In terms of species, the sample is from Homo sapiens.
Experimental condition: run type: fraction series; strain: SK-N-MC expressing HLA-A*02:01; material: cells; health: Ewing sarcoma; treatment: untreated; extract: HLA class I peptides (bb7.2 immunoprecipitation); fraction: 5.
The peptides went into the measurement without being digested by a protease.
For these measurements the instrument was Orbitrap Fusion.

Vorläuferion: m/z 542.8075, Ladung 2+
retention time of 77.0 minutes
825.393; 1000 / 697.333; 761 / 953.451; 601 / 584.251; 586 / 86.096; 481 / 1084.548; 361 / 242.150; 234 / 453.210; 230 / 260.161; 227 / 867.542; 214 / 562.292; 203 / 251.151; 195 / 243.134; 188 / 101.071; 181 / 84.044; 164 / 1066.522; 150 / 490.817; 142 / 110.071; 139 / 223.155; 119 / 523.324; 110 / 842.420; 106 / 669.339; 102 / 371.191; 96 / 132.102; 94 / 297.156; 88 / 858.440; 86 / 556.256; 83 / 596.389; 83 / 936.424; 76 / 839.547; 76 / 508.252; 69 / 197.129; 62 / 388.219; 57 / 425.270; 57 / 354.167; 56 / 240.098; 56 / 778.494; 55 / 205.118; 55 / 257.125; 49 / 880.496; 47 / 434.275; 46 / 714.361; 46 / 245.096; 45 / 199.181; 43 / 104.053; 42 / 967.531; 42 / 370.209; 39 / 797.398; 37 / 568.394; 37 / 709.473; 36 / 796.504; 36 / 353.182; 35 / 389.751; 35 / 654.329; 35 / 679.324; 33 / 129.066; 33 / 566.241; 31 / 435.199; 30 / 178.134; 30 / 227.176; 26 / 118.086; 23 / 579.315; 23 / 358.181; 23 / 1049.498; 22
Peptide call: LLPAQPM[Oxidation]ISV - 90%
Theoretical neutral mass: 1083.5998 Da | Mass error: +0.6 ppm | Matched intensity: 18% | Bonds covered: 4 of 9 | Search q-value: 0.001 | Taxon: Homo sapiens | Stretches of unproven order: P3-Q5, P6-I8
Interpreted peaks:
| m/z | ion |
|---|---|
| 84.044 | immonium Q-NH3 |
| 86.096 | immonium L/I |
| 101.071 | immonium Q |
| 104.053 | immonium M |
| 118.086 | y1 |
| 199.181 | a2 |
| 205.118 | y2 |
| 227.176 | b2 |
| 523.324 | b5 |
| 562.292 | y5 |
| 858.440 | y8 |
| 880.496 | b8 |
| 967.531 | b9 |
Looks chimeric with: HLSDMLQQL, charge 2, m/z 542.78; its peaks: y1 132.102, b2 251.151, y2 260.161, y3 388.219, b4 453.210, b5 584.251, b6 697.333, b7 825.393, b8 953.451